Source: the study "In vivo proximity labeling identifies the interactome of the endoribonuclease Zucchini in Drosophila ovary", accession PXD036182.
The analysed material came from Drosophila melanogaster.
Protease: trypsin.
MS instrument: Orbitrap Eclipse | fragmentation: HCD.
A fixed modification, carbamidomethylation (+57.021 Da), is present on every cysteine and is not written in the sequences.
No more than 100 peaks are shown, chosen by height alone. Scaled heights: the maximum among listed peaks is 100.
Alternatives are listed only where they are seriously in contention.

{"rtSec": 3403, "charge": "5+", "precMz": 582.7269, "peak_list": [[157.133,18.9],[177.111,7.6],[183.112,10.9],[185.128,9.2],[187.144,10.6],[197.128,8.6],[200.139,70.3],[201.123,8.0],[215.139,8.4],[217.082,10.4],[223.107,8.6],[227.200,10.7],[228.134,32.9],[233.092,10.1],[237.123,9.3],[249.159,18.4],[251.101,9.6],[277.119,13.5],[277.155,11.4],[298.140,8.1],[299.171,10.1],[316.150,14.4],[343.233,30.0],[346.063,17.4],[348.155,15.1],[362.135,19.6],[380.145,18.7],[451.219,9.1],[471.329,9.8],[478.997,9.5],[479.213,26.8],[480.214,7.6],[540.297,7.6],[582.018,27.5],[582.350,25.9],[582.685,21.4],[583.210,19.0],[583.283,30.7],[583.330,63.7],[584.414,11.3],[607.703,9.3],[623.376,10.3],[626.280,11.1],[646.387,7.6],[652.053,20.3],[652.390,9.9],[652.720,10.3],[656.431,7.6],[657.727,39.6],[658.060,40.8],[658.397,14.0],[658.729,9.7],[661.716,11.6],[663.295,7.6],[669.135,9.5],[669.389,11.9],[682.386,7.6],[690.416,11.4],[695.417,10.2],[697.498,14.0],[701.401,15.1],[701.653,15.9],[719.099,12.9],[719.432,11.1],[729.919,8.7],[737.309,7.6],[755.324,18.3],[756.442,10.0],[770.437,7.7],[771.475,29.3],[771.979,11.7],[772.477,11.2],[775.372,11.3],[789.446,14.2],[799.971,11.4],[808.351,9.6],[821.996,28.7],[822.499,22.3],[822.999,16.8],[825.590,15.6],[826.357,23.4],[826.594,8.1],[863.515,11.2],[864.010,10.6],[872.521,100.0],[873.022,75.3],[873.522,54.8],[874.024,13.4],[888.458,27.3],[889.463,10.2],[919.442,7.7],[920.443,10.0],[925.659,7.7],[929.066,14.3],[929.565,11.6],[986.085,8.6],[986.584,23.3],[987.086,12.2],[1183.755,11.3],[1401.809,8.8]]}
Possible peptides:
  YSEVFEAINITTTEKCVVKILKPVK	very high, 99%
Formula: C133H221N31O39S
Calculated mass: 2908.5984 Da
Explained intensity: 63%
Bonds covered: 18 of 24
Source protein: Casein kinase II subunit alpha (CkIIalpha, P08181)
Protein's organism: Drosophila melanogaster
Observed mass: 2908.598 Da
Order not fixed by the main ion series: Y1-S2, T13-E14, C16-V18, P23-K25
Ion assignments: y15^2 872.521; y15^2 isotope 873.022; int IN-CO 200.139; y15^2 2nd isotope 873.522; y17^3 isotope 658.060; y17^3 657.727; int IN 228.134; y3 343.233; y13^2 771.475; y14^2 821.996; b4 479.213; b7 826.357; y14^2 isotope 822.499; b3-H2O 362.135; int AI-CO 157.133; b3 380.145; b6 755.324; y14^2 2nd isotope 822.999; y7 825.590; int FEA 348.155; int SEV 316.150; y16^2 929.066; y17^3 2nd isotope 658.397; y6 697.498; int FE 277.119; y15^2 3rd isotope 874.024; y19^3 719.099; y13^2 isotope 771.979; y16^2 isotope 929.565; y5 584.414; y10 1183.755; y15-H2O^2 863.515; y13^2 2nd isotope 772.477; b5 626.280; y19^3 isotope 719.432; int IT-CO 187.144; y15-H2O^2 isotope 864.010; int SE 217.082; y18^3 695.417; b2-H2O 233.092; int AIN 299.171; y4 471.329; y17^3 3rd isotope 658.729; b7-H2O 808.351; b2 251.101; int AI 185.128; a4 451.219; a2 223.107; y17^2 986.085; int PV 197.128; int IT 215.139; int SEV-H2O 298.140; y7 isotope 826.594; b4 isotope 480.214; y11^2 656.431; b6-H2O 737.309